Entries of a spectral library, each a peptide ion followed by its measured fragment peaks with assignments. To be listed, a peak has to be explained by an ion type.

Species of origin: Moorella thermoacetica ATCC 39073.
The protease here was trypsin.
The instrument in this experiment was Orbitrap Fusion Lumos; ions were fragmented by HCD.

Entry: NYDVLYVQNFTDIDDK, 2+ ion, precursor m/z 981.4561
393.141: 100 = b3
278.114: 97 = b2
136.076: 49 = immonium Y
250.119: 49 = a2
1194.565: 45 = y10
1357.629: 36 = b11
492.208: 33 = b4
605.285: 32 = b5
706.324: 31 = y6
1078.474: 29 = y9-NH3
129.102: 28 = y1-H2O
967.440: 26 = y8
1470.715: 24 = y12
490.253: 24 = y4
261.087: 24 = b2-NH3
377.168: 22 = y3
853.399: 22 = y7
262.141: 21 = y2
1095.497: 20 = y9
376.115: 17 = b3-NH3
147.113: 15 = y1
464.213: 12 = a4
588.258: 11 = b5-NH3
475.184: 11 = b4-NH3
375.131: 11 = b3-H2O
1077.483: 11 = y9-H2O
279.098: 10 = internal-YD
768.355: 10 = b6
491.248: 10 = internal-YDVL
228.135: 9 = internal-VQ
1847.903: 9 = y15
Confidence: fairly confident

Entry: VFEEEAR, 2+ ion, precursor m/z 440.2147
633.284: 100 = y5
780.353: 67 = y6
219.149: 52 = a2
120.081: 47 = immonium F
504.241: 35 = y4
246.156: 33 = y2
175.119: 20 = y1
615.274: 18 = y5-H2O
375.199: 14 = y3
247.143: 10 = b2
249.123: 8 = internal-FE-CO
158.092: 8 = y1-NH3
241.082: 6 = internal-EE-H2O
277.118: 6 = internal-FE
486.229: 5 = y4-H2O
259.094: 4 = internal-EE
370.125: 4 = internal-EEE-H2O
487.220: 2 = b4-H2O
763.330: 2 = y6-NH3
406.163: 2 = internal-FEE
231.098: 2 = internal-EE-CO
357.188: 2 = y3-H2O
388.133: 2 = internal-EEE
431.705: 2 = prec-NH3++
Confidence: confident

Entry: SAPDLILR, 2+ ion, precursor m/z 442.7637
629.399: 100 = y5
363.729: 90 = y6++
726.452: 76 = y6
514.372: 69 = y4
175.119: 48 = y1
131.082: 42 = a2
213.087: 32 = internal-PD
401.287: 24 = y3
185.092: 16 = internal-PD-CO
326.172: 15 = internal-PDL
159.077: 15 = b2
288.203: 11 = y2
158.092: 7 = y1-NH3
271.176: 6 = y2-NH3
228.134: 5 = a3
439.254: 4 = internal-PDLI
354.724: 4 = y6-H2O++
Confidence: confident

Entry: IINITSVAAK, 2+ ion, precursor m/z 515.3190
803.463: 100 = y8
199.181: 74 = a2
576.335: 35 = y6
227.176: 20 = b2
689.420: 17 = y7
341.219: 15 = b3
916.550: 15 = y9
200.139: 12 = y2-H2O
475.288: 10 = y5
289.187: 10 = y3
147.113: 8 = y1
786.439: 7 = y8-NH3
129.103: 6 = y1-H2O
388.256: 5 = y4
329.182: 5 = internal-NIT
218.150: 4 = y2
130.087: 4 = y1-NH3
Confidence: confident

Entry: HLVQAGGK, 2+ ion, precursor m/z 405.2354
110.072: 100 = immonium H
223.155: 72 = a2
559.320: 71 = y6
251.150: 59 = b2
672.405: 51 = y7
332.194: 39 = y4
129.103: 32 = y1-H2O
261.156: 24 = y3
147.113: 20 = y1
204.135: 18 = y2
130.086: 17 = y1-NH3
460.251: 14 = y5
443.226: 12 = y5-NH3
478.276: 11 = b4
350.218: 10 = b3
228.134: 8 = internal-VQ
341.219: 7 = internal-LVQ
186.124: 6 = y2-H2O
299.173: 5 = internal-VQA
549.311: 4 = b5
663.363: 4 = b7
187.108: 4 = y2-NH3
356.192: 3 = internal-VQAG
588.319: 3 = b6-H2O
606.342: 3 = b6
239.642: 2 = b4++
200.102: 2 = internal-QA
Confidence: confident

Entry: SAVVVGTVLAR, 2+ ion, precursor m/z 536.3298
715.447: 100 = y7
616.378: 97 = y6
814.515: 65 = y8
258.145: 57 = b3
357.214: 26 = b4
159.077: 20 = b2
175.119: 15 = y1
171.149: 14 = internal-VV-CO
199.144: 11 = internal-VV
131.082: 11 = a2
559.357: 10 = y5
913.586: 10 = y9
329.220: 7 = a4
339.203: 6 = b4-H2O
355.234: 6 = internal-VVVG
185.129: 5 = internal-LA
697.439: 5 = y7-H2O
240.134: 5 = b3-H2O
246.156: 4 = y2
Confidence: confident